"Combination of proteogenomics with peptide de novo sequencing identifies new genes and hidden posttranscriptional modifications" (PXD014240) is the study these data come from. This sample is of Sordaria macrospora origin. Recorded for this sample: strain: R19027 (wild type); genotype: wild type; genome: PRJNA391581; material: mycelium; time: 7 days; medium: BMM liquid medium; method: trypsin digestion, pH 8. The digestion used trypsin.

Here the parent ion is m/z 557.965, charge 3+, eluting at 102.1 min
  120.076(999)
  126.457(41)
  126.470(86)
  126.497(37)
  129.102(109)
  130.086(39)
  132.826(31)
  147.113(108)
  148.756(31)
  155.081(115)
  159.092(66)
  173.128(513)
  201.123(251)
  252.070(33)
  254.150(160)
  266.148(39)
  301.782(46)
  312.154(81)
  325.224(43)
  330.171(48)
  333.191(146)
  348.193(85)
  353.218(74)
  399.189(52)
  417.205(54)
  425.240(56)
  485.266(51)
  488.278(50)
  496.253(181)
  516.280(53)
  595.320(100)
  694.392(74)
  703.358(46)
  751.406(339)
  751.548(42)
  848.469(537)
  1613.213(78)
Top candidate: SLESLFFPGVVYWK
ID confidence: 0.99
Mods: none
Chemical formula: C84H118N16O20
Share of listed intensity explained: 65%
Cleavages seen: 10 of 13
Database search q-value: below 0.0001
Protein: Uncharacterized protein (SMACR_07351, A0A8S8ZNR5)
Position in protein: 70-83
Measured neutral mass: 1670.873 Da
Residues the ladder does not order: S1-L2, L5-F7
Peak identities:
y1+ 147.113
y2+ 333.191
y3+ 496.253
y4+ 595.320
y5+ 694.392
y6+ 751.406
y7+ 848.469
b2+ 201.123
b3+ 330.171
b4+ 417.205
y1-H2O+ 129.102
y1-NH3+ 130.086
b3-H2O+ 312.154
b4-H2O+ 399.189
a2+ 173.128
int. PG 155.081
int. PGV 254.150
int. SLF 348.193
int. PGVV 353.218
int. PGVVY 516.280
immonium W 159.092